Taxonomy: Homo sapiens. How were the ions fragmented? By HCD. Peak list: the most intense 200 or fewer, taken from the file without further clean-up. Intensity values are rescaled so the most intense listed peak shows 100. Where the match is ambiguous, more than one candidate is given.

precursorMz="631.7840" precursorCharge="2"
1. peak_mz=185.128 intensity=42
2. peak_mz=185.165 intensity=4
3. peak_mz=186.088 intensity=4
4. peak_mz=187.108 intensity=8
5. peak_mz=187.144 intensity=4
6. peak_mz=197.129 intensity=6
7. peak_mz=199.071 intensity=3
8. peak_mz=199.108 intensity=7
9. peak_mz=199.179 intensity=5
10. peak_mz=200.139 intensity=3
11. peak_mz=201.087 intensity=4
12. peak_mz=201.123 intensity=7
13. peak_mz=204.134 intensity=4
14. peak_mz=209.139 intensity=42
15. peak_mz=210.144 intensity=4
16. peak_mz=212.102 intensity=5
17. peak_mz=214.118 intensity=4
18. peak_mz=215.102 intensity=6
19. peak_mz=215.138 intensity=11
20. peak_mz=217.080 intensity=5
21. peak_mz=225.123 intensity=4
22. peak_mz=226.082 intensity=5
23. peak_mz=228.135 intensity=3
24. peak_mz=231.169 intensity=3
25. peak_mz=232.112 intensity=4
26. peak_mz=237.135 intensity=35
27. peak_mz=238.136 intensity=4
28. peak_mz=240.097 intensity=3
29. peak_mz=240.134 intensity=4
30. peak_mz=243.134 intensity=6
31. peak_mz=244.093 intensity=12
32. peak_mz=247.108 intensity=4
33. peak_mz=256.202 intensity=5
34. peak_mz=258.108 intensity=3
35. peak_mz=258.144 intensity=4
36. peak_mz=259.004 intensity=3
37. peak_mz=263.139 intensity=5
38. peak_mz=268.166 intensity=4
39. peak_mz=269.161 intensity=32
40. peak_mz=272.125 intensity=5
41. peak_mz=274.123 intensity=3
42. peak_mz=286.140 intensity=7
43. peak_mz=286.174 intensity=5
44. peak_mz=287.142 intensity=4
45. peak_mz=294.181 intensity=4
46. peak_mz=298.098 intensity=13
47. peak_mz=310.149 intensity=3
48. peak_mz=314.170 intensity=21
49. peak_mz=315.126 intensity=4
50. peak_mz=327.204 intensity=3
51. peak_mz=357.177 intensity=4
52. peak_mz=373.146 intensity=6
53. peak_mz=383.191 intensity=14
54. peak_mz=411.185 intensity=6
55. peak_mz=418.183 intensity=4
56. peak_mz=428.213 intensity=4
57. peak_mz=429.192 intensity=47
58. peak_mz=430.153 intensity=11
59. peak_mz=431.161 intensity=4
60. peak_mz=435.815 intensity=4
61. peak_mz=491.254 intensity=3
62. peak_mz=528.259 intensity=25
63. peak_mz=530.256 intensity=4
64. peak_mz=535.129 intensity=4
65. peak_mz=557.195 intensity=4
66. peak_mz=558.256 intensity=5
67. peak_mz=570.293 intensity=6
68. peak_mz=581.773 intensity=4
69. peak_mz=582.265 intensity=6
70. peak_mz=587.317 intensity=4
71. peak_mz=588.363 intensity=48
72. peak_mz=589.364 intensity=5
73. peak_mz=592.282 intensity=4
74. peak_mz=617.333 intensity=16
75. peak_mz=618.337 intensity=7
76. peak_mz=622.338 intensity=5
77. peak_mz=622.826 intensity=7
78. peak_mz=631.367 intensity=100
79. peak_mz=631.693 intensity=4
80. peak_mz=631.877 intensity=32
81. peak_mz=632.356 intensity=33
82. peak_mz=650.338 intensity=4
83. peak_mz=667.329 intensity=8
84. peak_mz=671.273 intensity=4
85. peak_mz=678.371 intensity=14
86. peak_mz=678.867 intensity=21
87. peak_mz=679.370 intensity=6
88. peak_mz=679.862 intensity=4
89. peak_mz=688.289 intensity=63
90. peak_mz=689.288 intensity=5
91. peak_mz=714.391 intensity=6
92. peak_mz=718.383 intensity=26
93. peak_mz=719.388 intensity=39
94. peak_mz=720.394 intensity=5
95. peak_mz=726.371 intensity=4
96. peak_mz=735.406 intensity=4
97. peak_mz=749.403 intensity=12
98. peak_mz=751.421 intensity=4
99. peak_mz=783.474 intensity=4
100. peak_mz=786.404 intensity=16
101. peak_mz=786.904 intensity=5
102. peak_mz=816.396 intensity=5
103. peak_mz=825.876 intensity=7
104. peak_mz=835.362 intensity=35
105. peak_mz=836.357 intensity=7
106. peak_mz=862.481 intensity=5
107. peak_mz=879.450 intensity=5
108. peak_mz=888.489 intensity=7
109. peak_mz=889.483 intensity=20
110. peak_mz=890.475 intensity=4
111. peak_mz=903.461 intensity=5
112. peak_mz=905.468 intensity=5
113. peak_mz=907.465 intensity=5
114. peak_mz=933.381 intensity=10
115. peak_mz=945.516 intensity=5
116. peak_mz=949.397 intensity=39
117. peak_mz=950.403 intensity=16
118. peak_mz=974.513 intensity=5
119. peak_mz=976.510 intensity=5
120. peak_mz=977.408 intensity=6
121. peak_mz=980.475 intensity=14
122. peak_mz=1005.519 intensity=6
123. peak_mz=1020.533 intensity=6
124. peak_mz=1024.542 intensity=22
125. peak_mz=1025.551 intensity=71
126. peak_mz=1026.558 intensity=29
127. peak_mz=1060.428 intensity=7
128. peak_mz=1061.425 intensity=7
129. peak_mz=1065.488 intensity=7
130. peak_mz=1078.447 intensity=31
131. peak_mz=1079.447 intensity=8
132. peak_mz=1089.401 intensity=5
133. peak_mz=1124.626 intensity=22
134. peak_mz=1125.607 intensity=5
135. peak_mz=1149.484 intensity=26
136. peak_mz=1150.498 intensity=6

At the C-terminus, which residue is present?
Leucine or isoleucine, i.e. L/I.

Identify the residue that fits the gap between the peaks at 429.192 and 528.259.
A residue mass of 99.068, that of valine (V), matches the observed gap of 99.067.

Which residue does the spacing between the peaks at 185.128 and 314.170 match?
Delta = 129.042; match: glutamate (E) (residue mass 129.043).

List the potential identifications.
LAENFC(+57.02)VC(+57.02)HL (confident)

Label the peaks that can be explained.
269.161 [y2] | 429.192 [y3] | 528.259 [y4] | 688.289 [y5] | 835.362 [y6] | 418.183 [y6++] | 949.397 [y7] | 1078.447 [y8] | 1149.484 [y9] | 185.128 [b2] | 314.170 [b3] | 428.213 [b4] | 1060.428 [y8-H2O] | 411.185 [b4-NH3] | 558.256 [b5-NH3] | 286.174 [a3] | 557.195 [internal-C(+57.02)VC(+57.02)H] | 689.288 [y5 M+1] | 950.403 [y7 M+1] | 1061.425 [y8-H2O M+1] | 1079.447 [y8 M+1]

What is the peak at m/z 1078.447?
mz=1078.447; ion=y8; description=the last 8 residues (ENFCVCHL), charge 1+